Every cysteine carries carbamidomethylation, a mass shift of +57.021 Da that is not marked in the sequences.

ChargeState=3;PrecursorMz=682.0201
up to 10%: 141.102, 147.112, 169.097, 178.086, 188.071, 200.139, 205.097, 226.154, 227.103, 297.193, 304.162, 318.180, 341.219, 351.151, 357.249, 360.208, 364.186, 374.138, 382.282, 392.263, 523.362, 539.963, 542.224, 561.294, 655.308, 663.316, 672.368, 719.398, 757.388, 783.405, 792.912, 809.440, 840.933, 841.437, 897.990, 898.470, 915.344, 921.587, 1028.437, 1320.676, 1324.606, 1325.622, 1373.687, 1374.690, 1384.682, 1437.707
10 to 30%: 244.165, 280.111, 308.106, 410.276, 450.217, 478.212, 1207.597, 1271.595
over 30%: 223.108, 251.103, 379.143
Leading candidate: SYLPAKLPEM[Oxidation]PEWEIPK
Probability correct: 0.99
Matched intensity: 45%
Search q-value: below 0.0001
Source protein: DUF676 domain-containing protein (SMACR_07853, A0A8S8ZFI6)
Protein positions: 522-538
Precursor neutral mass: 2043.038 Da
Order taken from the database: S1-Y2, P4-K6, P8-M10, P11-E12, W13-E14
Labelled peaks: {"147.112": "y1+", "244.165": "y2+", "357.249": "y3+", "672.368": "y5+", "898.470": "y7+", "1271.595": "y10+", "1384.682": "y11+", "840.933": "y14++", "251.103": "b2+", "364.186": "b3+", "226.154": "y2-H2O+", "783.405": "y6-H2O+", "1207.597": "y10-CH4SO+", "1320.676": "y11-CH4SO+", "223.108": "a2+", "297.193": "int. PAK", "374.138": "int. PEM[Oxidation]", "410.276": "int. LPAK", "542.224": "int. PEWE", "655.308": "int. PEWEI"}

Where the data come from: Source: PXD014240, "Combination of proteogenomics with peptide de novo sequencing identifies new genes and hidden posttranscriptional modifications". Sample source (organism): Sordaria macrospora. Conditions of this sample: strain: R19027 (wild type); genotype: wild type; genome: PRJNA391581; material: mycelium; time: 7 days; medium: BMM liquid medium; method: trypsin digestion, pH 8. The peptides come from proteins digested with trypsin.